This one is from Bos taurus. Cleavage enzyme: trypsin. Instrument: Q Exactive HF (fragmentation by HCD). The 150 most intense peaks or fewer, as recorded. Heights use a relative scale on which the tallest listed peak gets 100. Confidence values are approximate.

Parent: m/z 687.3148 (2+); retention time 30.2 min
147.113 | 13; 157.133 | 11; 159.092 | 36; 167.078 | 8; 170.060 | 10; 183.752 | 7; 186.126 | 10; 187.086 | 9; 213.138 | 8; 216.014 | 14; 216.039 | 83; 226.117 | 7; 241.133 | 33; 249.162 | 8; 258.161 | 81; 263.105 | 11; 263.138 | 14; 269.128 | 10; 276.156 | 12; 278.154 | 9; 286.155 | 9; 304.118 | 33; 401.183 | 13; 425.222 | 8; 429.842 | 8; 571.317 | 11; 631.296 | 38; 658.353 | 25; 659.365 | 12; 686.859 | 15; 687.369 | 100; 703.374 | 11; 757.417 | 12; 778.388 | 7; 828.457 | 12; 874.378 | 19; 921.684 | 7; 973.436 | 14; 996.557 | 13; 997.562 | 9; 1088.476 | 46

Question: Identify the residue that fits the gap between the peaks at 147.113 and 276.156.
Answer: The interval measures 129.043 and matches glutamate (E), residue mass 129.043.

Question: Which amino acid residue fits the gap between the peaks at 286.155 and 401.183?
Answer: The difference is 115.028, which corresponds to aspartate (D), residue mass 115.027.

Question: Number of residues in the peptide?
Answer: The peptide has 11 residues.

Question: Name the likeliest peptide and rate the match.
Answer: WVDVNEPEEEK, 99%

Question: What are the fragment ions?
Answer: y1 (147.113), W immonium (159.092), a2 (258.161), y2 (276.156), b2 (286.155), b3 (401.183), y5 (631.296), y7 (874.378), y9 (1088.476)

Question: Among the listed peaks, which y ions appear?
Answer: y1, y2, y5, y7 and y9.

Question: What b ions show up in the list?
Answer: b2 and b3.

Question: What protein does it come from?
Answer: Protein transport protein sec16 (SEC16A, F1N6K7), residues 2116 to 2126.

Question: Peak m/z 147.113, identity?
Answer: The ion observed at m/z 147.113 is y1. It represents the last residue (K), charge 1+.